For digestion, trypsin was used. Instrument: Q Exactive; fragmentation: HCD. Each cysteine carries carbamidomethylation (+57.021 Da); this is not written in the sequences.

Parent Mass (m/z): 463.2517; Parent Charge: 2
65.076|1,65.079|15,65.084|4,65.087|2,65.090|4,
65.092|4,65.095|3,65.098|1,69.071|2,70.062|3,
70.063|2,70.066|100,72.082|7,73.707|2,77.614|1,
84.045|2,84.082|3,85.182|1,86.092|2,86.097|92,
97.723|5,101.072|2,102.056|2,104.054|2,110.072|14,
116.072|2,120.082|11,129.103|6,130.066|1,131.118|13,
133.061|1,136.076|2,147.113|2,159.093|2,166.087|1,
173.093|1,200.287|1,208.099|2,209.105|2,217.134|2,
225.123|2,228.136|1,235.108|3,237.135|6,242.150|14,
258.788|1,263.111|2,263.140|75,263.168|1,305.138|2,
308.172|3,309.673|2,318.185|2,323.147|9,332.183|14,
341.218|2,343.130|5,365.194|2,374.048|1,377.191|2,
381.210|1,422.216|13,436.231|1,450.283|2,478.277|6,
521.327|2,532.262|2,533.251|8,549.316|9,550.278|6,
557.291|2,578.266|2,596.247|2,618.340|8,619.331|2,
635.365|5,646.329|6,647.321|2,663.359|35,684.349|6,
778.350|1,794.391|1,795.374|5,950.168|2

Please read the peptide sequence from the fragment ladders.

In neutral form, the 2+ precursor at m/z 463.2517 has a mass of 924.489 Da.

With water plus a proton (19.018) as the starting point, the y ladder from the C-terminus reads:
y1 166.087: +147.069 = F
y2 263.140: +97.053 = P
y(n) 684.349: +421.209 = a gap that this step does not resolve
From the last y ion to the whole peptide (MH+): 241.15 = tentatively L/I + Q, order unknown

b series, reading in from the N-terminus, initial value a proton (1.007):
b2 242.150: +241.143 = tentatively L/I + Q, order unknown
b3 341.218: +99.068 = V
b4 478.277: +137.059 = H
b5 549.316: +71.039 = A
b6 663.359: +114.043 = N
Gap between the last b ion and the whole peptide (MH+, less water): 244.13 = tentatively F + P, or L/I + M, order unknown

These singly charged ions give only part of the sequence: [241.143]VHANPF.

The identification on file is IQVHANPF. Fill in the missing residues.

241.143 = IQ (calculated 241.143)
Peptide mass: 924.482 Da (calculated).

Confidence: confident
Ions assigned:
Imm-P: 70.066
Imm-V: 72.082
Imm-Q-NH3: 84.045
Imm-L/I: 86.097
Imm-Q: 101.072
Imm-H: 110.072
Imm-F: 120.082
y1: 166.087
internal HA: 209.105
b2-NH3: 225.123
internal QV: 228.136
internal VH: 237.135
b2: 242.150
y2: 263.140
internal VHA: 308.172
internal HAN: 323.147
b6++: 332.183
b3: 341.218
internal QVH: 365.194
internal VHAN: 422.216
internal QVHA: 436.231
a4: 450.283
b4: 478.277
b5: 549.316
a6: 635.365
b6-NH3: 646.329
b6: 663.359
y6: 684.349
y7-NH3: 795.374